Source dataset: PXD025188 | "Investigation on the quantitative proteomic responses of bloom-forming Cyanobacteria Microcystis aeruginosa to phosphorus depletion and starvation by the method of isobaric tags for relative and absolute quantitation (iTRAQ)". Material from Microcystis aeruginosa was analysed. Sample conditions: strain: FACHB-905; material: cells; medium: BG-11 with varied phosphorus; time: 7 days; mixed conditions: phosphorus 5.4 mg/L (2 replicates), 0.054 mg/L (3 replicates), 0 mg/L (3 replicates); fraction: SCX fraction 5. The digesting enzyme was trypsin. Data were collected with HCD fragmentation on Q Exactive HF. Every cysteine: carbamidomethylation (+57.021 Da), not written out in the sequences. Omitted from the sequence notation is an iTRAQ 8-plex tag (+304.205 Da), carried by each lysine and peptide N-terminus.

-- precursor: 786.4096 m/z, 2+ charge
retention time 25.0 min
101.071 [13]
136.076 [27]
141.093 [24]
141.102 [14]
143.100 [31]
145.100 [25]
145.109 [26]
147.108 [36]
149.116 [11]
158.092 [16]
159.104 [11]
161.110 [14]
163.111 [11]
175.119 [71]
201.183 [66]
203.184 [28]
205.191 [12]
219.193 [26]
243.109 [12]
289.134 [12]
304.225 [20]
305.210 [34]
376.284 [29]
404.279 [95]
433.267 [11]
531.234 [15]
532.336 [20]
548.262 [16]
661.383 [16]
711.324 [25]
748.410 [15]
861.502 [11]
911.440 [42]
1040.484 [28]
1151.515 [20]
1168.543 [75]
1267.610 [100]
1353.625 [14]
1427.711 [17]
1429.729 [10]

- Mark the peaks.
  {"101.07": "immonium Q", "136.08": "immonium Y", "158.09": "y1-NH3", "175.12": "y1", "243.11": "int. NQ", "289.13": "y2-NH3", "376.28": "a1", "404.28": "b1", "531.23": "y4-NH3", "532.34": "b2", "548.26": "y4", "661.38": "b3", "711.32": "y5", "748.41": "b4", "861.50": "b5", "911.44": "y7", "1040.48": "y8", "1151.52": "y9-NH3", "1168.54": "y9"}

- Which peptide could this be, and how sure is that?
  VQESIYNQMR
Match confidence: firm, 99%
Also possible: n/a

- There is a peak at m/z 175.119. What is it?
  The peak at m/z 175.119 comes from y1, that is, the last residue (R), charge 1+.